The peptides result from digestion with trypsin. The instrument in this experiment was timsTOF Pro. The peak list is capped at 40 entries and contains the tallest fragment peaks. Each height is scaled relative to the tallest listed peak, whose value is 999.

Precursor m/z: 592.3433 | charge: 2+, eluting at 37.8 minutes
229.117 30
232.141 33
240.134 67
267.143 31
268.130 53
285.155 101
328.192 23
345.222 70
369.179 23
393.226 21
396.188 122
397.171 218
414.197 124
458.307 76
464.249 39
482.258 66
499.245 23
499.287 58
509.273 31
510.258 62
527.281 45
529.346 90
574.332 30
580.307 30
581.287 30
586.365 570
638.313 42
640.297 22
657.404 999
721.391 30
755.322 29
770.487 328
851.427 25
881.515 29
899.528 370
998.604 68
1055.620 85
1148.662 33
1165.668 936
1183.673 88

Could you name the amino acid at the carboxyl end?
Arginine, R.

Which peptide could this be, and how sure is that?
QGVEIAGAILGR 99%

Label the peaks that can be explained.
[(229.117, "int(VE)"), (232.141, "y2+"), (267.143, "b3-H2O+"), (268.130, "b3-NH3+"), (285.155, "b3+"), (345.222, "y3+"), (396.188, "b4-H2O+"), (397.171, "b4-NH3+"), (414.197, "b4+"), (458.307, "y4+"), (499.287, "a5+"), (509.273, "b5-H2O+"), (510.258, "b5-NH3+"), (527.281, "b5+"), (529.346, "y5+"), (580.307, "b6-H2O+"), (581.287, "b6-NH3+"), (586.365, "y6+"), (638.313, "b7-NH3+"), (657.404, "y7+"), (770.487, "y8+"), (881.515, "y9-H2O+"), (899.528, "y9+"), (998.604, "y10+"), (1055.620, "y11+"), (1183.673, "prec+")]

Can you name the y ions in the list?
y2, y3, y4, y5, y6, y7, y8, y9, y10 and y11.